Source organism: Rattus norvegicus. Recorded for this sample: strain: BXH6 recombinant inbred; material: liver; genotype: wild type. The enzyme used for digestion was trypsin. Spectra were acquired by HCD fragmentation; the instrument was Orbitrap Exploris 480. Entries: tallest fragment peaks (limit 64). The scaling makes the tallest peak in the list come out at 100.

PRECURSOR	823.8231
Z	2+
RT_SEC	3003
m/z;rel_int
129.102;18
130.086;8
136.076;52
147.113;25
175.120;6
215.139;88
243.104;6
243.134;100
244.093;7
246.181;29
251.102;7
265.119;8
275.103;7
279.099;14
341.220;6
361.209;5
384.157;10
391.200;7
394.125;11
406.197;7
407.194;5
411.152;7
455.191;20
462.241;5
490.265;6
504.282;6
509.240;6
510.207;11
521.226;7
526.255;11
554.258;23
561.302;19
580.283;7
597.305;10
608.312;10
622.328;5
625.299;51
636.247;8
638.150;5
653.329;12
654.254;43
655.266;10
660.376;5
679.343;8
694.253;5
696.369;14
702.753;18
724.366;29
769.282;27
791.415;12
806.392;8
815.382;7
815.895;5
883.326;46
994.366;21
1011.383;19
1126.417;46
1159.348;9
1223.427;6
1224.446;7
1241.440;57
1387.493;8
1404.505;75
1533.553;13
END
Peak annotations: 129.10 -> y1-H2O | 130.09 -> y1-NH3 | 136.08 -> imm(Y) | 147.11 -> y1 | 215.14 -> a2 | 243.13 -> b2 | 244.09 -> int(DQ) | 246.18 -> y2 | 251.10 -> int(YD-CO) | 279.10 -> int(YD) | 361.21 -> y3 | 394.13 -> int(YDD) | 406.20 -> b3 | 510.21 -> y4 | 521.23 -> b4 | 636.25 -> b5 | 654.25 -> y6 | 694.25 -> y12-NH3++ | 702.75 -> y12++ | 769.28 -> y7 | 883.33 -> y8 | 994.37 -> y9-NH3 | 1011.38 -> y9 | 1126.42 -> y10 | 1223.43 -> y11-H2O | 1241.44 -> y11 | 1387.49 -> y12-NH3 | 1404.51 -> y12 | 1533.55 -> y13
Peptide call: IEYDDQNDGSC[Methylthio]DVK
Match probability: 99%
Modified residues: methylthio (MMTS) blocking on C11; Formula: C65H99N17O29S2; Error: +4.9 ppm; Intensity explained: 68%; Source protein: Filamin B (Flnb, A0A0G2JXT8); Protein positions: 594-607; Protein's organism: Rattus norvegicus; Neutral mass: 1645.632 Da; Residues the ladder does not order: G9-S10